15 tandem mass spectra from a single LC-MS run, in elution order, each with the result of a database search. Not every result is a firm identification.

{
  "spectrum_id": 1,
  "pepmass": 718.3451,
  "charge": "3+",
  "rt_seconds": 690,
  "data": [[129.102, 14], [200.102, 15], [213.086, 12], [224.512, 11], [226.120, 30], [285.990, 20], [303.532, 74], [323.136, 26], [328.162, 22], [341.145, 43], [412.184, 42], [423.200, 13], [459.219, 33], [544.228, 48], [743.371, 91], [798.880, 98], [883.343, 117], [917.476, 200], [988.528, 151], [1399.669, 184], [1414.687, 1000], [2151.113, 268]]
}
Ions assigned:
917.48  y9
1414.69  y14
743.37  y15++ +A
213.09  b2 +(fo)-SP
341.15  b3 +Q
412.18  b4 +A
129.10  y1-H2O
798.88  y16-NH3++
323.14  b3-H2O
200.10  int. QA
226.12  int. PQ
328.16  int. QAQ
Best hit: (fo)-SPQAQQAPAEEASGSQRPASK
Confidence in the match: very low

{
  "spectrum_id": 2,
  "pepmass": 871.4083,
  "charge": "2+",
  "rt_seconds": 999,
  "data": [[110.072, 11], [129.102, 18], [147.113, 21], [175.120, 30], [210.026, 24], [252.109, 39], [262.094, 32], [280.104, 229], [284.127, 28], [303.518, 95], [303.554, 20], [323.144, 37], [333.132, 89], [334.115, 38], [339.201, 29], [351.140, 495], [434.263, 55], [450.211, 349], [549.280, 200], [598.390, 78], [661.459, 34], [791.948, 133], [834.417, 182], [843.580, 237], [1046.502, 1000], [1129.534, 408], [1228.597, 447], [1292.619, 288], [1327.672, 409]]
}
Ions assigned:
147.11  y1 +K
434.26  y4 +STV
834.42  y8
1046.50  y10 +PD
1292.62  y12 +VM(ox)
280.10  b2 +(fo)-NH
351.14  b3 +A
450.21  b4 +V
549.28  b5 +V
129.10  y1-H2O
1129.53  y11-CH4SO
1327.67  y13-CH4SO
262.09  b2-H2O
333.13  b3-H2O
334.12  b3-NH3
252.11  a2
323.14  a3
284.13  int. PDA
110.07  imm. H
Best hit: (fo)-NHAVVM(ox)PDADVDSTVK
Confidence in the match: fairly high
Molecular formula: C72H116N20O28S
Stretches of unproven order: N1-H2, P7-D8, A9-D12, S13-V15

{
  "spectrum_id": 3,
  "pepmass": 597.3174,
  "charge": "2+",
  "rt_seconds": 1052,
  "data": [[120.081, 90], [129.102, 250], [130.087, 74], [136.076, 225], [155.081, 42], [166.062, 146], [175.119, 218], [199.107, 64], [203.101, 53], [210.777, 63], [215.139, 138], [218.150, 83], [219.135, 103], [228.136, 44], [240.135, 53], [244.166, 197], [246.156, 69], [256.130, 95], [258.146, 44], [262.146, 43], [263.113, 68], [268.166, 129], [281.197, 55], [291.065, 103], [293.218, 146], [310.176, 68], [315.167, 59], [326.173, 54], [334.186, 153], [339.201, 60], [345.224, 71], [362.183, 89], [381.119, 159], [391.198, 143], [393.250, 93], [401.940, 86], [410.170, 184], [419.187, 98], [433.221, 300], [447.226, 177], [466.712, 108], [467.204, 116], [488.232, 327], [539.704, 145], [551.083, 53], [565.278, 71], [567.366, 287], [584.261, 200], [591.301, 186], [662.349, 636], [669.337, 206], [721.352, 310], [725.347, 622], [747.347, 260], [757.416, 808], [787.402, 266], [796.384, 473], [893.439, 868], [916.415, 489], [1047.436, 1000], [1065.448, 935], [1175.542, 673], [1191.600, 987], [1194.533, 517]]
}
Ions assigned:
244.17  y2 +PK
662.35  y6
166.06  b1 +(fo)-H
263.11  b2 +P
362.18  b3 +V
433.22  b4 +A
787.40  b8
129.10  y1-H2O
130.09  y1-NH3
334.19  a3
136.08  imm. Y
Best hit: (fo)-HPVAVPASYPK
Confidence in the match: very low

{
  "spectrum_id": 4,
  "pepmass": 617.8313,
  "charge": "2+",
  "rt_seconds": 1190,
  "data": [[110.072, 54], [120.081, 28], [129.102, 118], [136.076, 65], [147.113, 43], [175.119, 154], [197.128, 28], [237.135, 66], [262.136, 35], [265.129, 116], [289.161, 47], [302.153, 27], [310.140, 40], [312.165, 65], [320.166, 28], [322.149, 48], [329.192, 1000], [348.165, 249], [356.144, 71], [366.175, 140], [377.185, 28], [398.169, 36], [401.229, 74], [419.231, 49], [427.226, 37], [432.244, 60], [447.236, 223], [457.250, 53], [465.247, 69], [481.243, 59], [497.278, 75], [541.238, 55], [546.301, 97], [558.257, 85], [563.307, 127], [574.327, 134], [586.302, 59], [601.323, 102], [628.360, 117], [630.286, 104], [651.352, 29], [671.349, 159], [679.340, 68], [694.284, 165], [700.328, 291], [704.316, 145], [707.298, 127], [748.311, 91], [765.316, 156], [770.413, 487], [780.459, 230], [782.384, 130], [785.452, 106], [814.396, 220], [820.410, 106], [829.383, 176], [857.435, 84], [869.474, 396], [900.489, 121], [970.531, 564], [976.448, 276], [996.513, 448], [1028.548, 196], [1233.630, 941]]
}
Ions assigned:
175.12  y1 +R
329.19  y3 +PG
558.26  y5 +ND
671.35  y6 +I
770.41  y7 +V
869.47  y8 +V
970.53  y9 +T
265.13  b2 +(fo)-VH
366.18  b3 +T
465.25  b4 +V
312.17  y3-NH3
541.24  y5-NH3
348.17  b3-H2O
447.24  b4-H2O
546.30  b5-H2O
237.14  a2
110.07  imm. H
Best hit: (fo)-VHTVVINDPGR
Confidence in the match: fairly high
Molecular formula: C53H87N17O17
Stretches of unproven order: V1-H2, N7-D8, P9-G10

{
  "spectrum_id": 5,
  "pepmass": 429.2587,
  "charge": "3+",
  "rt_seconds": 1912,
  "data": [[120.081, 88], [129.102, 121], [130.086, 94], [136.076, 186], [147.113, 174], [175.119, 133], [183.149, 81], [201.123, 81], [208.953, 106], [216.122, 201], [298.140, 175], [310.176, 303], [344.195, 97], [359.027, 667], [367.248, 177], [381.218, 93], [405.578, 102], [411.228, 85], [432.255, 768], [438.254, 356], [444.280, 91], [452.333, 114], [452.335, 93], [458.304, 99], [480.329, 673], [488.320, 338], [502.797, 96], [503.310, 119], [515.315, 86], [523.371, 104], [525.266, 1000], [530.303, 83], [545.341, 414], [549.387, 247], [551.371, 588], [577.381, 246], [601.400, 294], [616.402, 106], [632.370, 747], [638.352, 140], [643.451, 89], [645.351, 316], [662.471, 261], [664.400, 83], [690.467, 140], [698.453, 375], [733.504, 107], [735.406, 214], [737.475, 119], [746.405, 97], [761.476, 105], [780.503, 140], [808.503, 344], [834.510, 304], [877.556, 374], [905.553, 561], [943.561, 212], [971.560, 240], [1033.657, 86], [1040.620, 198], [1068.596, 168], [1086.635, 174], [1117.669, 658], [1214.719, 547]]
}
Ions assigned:
147.11  y1 +K
310.18  y2 +Y
381.22  y3 +A
525.27  y5 +SG
638.35  y6 +I
735.41  y7 +P
502.80  y9++ +RL
1117.67  y10 +L
1214.72  y11 +P
405.58  y11+++
551.37  b5
905.55  b9
129.10  y1-H2O
130.09  y1-NH3
444.28  b9-H2O++
523.37  a5
877.56  a9
367.25  int. PLR
480.33  int. PLRL
577.38  int. PLRLP
690.47  int. PLRLPI
136.08  imm. Y
Best hit: APLRLPISGAYK
Confidence in the match: high
Molecular formula: C60H100N16O15
Stretches of unproven order: R4-L5, S8-G9

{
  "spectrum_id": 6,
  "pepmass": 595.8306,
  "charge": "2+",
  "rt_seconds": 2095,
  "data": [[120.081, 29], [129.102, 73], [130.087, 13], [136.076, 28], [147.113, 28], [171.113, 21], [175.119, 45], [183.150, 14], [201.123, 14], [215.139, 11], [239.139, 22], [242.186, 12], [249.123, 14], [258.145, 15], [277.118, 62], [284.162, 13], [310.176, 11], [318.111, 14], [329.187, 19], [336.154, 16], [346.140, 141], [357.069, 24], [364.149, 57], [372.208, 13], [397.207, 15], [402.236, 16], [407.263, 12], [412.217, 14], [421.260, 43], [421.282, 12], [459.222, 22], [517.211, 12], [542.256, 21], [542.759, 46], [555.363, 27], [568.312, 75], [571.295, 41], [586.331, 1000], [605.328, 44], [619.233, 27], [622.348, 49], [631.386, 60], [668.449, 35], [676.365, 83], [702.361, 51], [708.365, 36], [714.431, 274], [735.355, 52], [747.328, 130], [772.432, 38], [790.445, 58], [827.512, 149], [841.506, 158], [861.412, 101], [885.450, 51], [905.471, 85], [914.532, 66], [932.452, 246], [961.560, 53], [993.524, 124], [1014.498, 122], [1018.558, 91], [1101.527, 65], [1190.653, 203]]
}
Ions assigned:
175.12  y1 +R
586.33  y5
714.43  y6 +K
827.51  y7 +L
914.53  y8 +S
277.12  b2 +(fo)-TF
364.15  b3 +S
605.33  b5 +LK
568.31  y5-H2O
346.14  b3-H2O
459.22  b4-H2O
249.12  a2
336.15  a3
1190.65  precursor
201.12  int. SL
242.19  int. LK
412.22  int. PSLN
120.08  imm. F
Best hit: (fo)-TFSLKPSLNR
Confidence in the match: fairly high
Molecular formula: C53H87N15O16
Stretches of unproven order: T1-F2, P6-N9

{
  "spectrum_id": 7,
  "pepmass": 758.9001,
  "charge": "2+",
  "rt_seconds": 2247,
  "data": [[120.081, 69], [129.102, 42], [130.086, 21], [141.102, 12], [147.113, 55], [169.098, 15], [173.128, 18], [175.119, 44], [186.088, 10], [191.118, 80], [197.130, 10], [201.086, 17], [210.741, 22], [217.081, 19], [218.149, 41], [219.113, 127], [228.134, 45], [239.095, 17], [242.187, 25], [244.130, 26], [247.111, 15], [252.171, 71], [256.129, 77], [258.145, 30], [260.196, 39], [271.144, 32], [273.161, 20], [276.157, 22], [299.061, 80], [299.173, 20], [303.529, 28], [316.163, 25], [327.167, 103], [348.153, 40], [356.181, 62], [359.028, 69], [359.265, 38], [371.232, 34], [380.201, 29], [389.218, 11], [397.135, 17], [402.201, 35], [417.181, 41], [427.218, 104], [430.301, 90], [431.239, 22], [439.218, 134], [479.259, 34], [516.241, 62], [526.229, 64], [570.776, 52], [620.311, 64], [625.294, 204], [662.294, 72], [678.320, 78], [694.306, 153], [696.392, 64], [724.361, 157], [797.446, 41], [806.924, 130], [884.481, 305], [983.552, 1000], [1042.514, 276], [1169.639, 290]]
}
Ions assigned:
147.11  y1 +K
260.20  y2 +L
359.27  y3 +V
430.30  y4 +A
884.48  y9
983.55  y10 +V
1169.64  y12 +SV
219.11  b2 +FA
348.15  b3 +E
129.10  y1-H2O
130.09  y1-NH3
242.19  y2-H2O
417.18  b4-H2O
516.24  b5-H2O
191.12  a2
201.09  int. AE
217.08  int. ES
299.17  int. QAV
120.08  imm. F
Best hit: FAESVVD(-h2o)GTAQAVLK
Confidence in the match: medium
Runners-up: FAESVVDGT(-h2o)AQAVLK [very low]

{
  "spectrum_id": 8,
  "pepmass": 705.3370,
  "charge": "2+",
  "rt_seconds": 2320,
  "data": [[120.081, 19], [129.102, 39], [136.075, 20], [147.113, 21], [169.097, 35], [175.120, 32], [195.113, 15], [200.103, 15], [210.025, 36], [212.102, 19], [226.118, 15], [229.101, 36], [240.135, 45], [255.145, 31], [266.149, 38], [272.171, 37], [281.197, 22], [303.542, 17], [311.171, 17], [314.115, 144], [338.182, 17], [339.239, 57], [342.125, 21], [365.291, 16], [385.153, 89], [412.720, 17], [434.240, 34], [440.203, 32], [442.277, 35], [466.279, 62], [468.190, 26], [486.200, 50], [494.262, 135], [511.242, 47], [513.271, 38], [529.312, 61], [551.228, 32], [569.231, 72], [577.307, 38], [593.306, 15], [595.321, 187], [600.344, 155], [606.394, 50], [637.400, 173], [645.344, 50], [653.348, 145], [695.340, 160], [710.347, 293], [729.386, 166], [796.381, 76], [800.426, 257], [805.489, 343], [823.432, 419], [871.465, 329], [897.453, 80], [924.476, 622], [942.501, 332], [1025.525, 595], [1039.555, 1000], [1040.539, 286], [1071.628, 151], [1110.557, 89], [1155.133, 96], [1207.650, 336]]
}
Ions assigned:
147.11  y1 +K
466.28  y3 +YR
595.32  y4 +E
710.35  y5 +D
823.43  y6 +L
924.48  y7 +T
1025.53  y8 +T
513.27  y8++
577.31  y10++ +GA
314.12  b3 +C(pyrocam)IG
385.15  b4 +A
486.20  b5 +T
129.10  y1-H2O
468.19  b5-H2O
569.23  b6-H2O
229.10  a2
136.08  imm. Y
Best hit: C(pyrocam)IGATTLDEYRK
Confidence in the match: medium

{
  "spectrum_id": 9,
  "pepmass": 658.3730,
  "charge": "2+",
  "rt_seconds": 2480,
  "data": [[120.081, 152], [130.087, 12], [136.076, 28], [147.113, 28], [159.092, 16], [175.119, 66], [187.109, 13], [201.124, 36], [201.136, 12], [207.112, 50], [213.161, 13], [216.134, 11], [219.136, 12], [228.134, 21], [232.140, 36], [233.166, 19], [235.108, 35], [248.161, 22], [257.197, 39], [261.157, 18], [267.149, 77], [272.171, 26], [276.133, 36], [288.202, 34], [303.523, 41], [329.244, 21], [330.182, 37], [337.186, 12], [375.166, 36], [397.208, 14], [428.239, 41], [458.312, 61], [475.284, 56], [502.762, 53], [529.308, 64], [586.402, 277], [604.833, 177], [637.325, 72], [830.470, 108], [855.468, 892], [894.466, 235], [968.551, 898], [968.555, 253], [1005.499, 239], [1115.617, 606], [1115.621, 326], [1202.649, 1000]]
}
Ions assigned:
175.12  y1 +R
288.20  y2 +L
458.31  y4 +GI
586.40  y5 +K
855.47  y8 +D(-h2o)GD
428.24  y8++
968.55  y9 +I
1115.62  y10 +F
1202.65  y11 +S
201.12  b2 +IS
330.18  b3-H2O
207.11  int. SF-CO
235.11  int. SF
120.08  imm. F
Best hit: ISFID(-h2o)GDKGILR
Confidence in the match: low
Runners-up: ISFIDGD(-h2o)KGILR [low]

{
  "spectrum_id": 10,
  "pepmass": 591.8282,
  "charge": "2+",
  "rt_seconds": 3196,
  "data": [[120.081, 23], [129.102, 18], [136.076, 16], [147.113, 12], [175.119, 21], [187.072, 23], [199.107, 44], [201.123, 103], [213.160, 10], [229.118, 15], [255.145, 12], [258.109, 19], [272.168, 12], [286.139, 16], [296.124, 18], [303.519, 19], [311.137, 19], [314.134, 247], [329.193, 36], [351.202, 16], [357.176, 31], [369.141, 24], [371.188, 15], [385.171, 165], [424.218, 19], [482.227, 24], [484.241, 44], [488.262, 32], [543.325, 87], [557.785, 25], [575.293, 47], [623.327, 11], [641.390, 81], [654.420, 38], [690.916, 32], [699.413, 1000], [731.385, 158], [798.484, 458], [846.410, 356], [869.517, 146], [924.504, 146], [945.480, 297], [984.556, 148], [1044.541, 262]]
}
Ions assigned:
175.12  y1 +R
272.17  y2 +P
329.19  y3 +G
543.33  y5 +TL
699.41  y7 +GV
798.48  y8 +V
869.52  y9 +A
984.56  y10 +D
199.11  b2 +(fo)-VA
314.13  b3 +D
385.17  b4 +A
484.24  b5 +V
255.15  y2-NH3
296.12  b3-H2O
286.14  a3
357.18  a4
187.07  int. AD
201.12  int. VT
258.11  int. ADA
Best hit: (fo)-VADAVGVTLGPR
Confidence in the match: fairly high
Molecular formula: C51H87N15O17
Stretches of unproven order: V1-A2, G6-V7, T8-L9

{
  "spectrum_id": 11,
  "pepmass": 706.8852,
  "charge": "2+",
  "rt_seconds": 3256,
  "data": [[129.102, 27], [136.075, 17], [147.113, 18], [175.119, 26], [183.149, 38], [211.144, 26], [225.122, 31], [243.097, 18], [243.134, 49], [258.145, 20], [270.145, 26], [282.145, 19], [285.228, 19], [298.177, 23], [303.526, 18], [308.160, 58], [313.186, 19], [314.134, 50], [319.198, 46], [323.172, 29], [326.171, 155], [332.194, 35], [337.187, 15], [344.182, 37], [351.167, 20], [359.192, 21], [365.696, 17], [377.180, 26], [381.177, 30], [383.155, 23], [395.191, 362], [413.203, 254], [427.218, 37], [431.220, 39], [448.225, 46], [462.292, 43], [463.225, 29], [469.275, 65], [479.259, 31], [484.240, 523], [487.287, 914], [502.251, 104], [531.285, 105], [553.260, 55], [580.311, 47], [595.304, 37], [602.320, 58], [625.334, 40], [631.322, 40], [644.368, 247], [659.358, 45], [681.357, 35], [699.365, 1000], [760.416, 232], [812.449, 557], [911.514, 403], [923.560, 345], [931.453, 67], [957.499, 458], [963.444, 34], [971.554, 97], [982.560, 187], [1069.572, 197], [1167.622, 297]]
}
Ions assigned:
147.11  y1 +K
319.20  y3 +TA
487.29  y5 +PA
602.32  y6 +D
699.37  y7 +P
812.45  y8 +L
911.51  y9 +V
982.56  y10 +A
1069.57  y11 +S
243.13  b2 +(fo)-LT
344.18  b3 +T
431.22  b4 +S
502.25  b5 +A
129.10  y1-H2O
469.28  y5-H2O
681.36  y7-H2O
225.12  b2-H2O
326.17  b3-H2O
413.20  b4-H2O
484.24  b5-H2O
183.15  int. LP-CO
211.14  int. LP
258.15  int. SAV
270.15  int. PAT
359.19  int. TSAV
381.18  int. PDPA
553.26  int. PDPATA
Best hit: (fo)-LTTSAVLPDPATAK
Confidence in the match: fairly high
Molecular formula: C62H105N15O22
Stretches of unproven order: L1-T2, P10-A11, T12-A13

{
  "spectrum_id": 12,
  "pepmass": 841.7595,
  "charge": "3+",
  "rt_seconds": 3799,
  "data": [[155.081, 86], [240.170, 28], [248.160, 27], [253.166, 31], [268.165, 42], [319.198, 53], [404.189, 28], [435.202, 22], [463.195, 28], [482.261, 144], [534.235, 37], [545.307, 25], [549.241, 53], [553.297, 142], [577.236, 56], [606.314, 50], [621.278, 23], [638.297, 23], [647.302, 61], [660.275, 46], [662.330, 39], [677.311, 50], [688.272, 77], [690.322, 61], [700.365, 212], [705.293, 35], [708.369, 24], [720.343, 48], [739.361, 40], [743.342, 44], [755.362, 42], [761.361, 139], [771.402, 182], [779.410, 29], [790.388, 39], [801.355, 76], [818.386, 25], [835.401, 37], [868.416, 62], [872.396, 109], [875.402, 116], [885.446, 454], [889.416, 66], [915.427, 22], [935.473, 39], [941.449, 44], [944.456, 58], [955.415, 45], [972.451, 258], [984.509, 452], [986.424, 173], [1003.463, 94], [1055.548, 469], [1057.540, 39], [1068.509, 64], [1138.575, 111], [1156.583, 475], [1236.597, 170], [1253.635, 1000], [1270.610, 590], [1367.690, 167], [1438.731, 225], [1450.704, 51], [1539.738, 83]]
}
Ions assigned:
248.16  y2 +TK
319.20  y3 +A
482.26  y4 +Y
553.30  y5 +A
700.37  y6 +F
771.40  y7 +A
885.45  y8 +N
984.51  y9 +V
1055.55  y10 +A
1438.73  y14
155.08  b2 +GP
268.17  b3 +I
835.40  b8
972.45  b9 +H
1156.58  b11 +LA
1270.61  b12 +N
1539.74  b15 +PTA
868.42  y8-NH3
955.42  b9-NH3
1068.51  b10-NH3
1450.70  b14-H2O
240.17  a3
944.46  a9
404.19  int. NAFA
463.20  int. LD(-h2o)DH
Best hit: GPIQNLD(-h2o)DHLANPTAVNAFAYATK
Confidence in the match: low
Runners-up: GPIQNLDD(-h2o)HLANPTAVNAFAYATK [low]

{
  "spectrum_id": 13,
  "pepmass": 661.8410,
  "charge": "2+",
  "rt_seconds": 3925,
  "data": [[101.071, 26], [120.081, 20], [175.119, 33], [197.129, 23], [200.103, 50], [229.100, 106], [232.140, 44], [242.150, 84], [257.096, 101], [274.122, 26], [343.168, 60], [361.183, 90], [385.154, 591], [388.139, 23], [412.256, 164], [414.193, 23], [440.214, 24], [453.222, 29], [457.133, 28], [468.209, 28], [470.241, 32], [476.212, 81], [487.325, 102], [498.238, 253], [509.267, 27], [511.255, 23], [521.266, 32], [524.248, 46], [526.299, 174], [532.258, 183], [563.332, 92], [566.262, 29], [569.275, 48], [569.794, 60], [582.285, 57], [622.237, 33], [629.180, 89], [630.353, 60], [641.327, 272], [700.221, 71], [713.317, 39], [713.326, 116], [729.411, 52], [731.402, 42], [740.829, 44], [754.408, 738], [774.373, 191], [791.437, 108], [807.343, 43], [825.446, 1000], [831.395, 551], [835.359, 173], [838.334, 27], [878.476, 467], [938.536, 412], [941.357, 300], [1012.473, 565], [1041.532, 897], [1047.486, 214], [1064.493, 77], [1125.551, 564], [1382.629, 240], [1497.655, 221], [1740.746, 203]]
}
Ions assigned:
412.26  y4
526.30  y5 +N
641.33  y6 +D
754.41  y7 +I
825.45  y8 +A
938.54  y9 +L
274.12  b2 +C(cam)I
385.15  b3 +Q(-nh3)
498.24  b4 +L
569.28  b5 +A
509.27  y5-NH3
470.24  a4
440.21  int. IDNP
Best hit: C(cam)IQ(-nh3)LAIDNPAPK
Confidence in the match: medium

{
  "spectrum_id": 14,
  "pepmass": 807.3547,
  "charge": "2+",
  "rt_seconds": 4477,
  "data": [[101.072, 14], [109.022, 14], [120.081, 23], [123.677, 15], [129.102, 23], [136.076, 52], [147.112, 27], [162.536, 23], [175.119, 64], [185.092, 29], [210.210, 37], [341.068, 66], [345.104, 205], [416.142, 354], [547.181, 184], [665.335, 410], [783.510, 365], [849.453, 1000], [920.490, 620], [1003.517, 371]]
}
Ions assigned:
175.12  y1 +R
665.34  y7
849.45  y9 +AL
920.49  y10 +A
345.10  b3 +(fo)-SDN
416.14  b4 +A
547.18  b5 +M
136.08  imm. Y
Best hit: (fo)-SDNAMM(ox)AALAAAGYGR
Confidence in the match: low

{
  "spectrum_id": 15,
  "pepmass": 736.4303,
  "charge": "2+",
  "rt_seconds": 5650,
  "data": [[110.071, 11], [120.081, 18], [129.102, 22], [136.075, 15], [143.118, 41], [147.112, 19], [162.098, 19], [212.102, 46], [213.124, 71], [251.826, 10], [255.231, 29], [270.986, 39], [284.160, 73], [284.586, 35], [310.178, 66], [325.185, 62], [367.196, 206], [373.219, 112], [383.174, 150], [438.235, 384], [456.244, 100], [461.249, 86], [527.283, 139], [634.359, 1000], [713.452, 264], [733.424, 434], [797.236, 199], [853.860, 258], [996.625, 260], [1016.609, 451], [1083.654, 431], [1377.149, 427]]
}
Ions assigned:
147.11  y1 +K
310.18  y2 +Y
634.36  y5 +PNL
733.42  y6 +V
1016.61  y9 +AVI
213.12  b2 +(fo)-AL
284.16  b3 +A
456.24  b5 +TA
527.28  b6 +A
129.10  y1-H2O
367.20  b4-H2O
438.24  b5-H2O
212.10  int. PN
325.19  int. PNL
136.08  imm. Y
Best hit: (fo)-ALATAAVIVPNLYK
Confidence in the match: fairly high
Molecular formula: C69H114N16O19
Stretches of unproven order: A1-L2, T4-A5, V7-I8, P10-L12

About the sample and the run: Derived from Chlamydomonas reinhardtii. Conditions of this sample: material: cells, membrane-enriched pellet; treatment: control (UV-B blocked); time: 16 h; medium: High Salt Medium. The proteins underwent trypsin digestion. MS/MS acquired on Q Exactive HF.